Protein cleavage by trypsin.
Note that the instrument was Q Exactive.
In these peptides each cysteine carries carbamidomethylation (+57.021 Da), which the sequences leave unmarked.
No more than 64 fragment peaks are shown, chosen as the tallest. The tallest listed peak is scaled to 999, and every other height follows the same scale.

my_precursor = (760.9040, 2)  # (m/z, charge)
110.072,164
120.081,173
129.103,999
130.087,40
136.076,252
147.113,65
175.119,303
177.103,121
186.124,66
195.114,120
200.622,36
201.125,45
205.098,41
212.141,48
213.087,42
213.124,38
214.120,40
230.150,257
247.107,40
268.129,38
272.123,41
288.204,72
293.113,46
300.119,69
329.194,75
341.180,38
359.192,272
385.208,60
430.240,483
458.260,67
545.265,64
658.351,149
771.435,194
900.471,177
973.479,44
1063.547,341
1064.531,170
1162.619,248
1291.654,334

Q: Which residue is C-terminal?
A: Arginine (R).

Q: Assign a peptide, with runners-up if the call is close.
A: TKEVYELLDTPGR
Estimated confidence: 99%

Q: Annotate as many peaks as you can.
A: [(430.240, "y4"), (1063.547, "y9"), (1291.654, "y11"), (175.119, "y1"), (359.192, "b3"), (230.150, "b2"), (136.076, "imm Y"), (1162.619, "y10"), (771.435, "y7"), (900.471, "y8"), (658.351, "y6"), (329.194, "y3"), (458.260, "b4"), (545.265, "y5"), (212.141, "b2-18"), (293.113, "int(YE)"), (213.124, "b2-17"), (341.180, "b3-18")]

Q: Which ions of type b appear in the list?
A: b2, b3 and b4.

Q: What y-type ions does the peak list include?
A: y1, y3, y4, y5, y6, y7, y8, y9, y10 and y11.

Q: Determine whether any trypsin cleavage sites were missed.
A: Yes; the enzyme missed 1, after K2.

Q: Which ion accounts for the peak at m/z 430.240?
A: It is y4 at m/z 430.240: the last 4 residues (TPGR), charge 1+.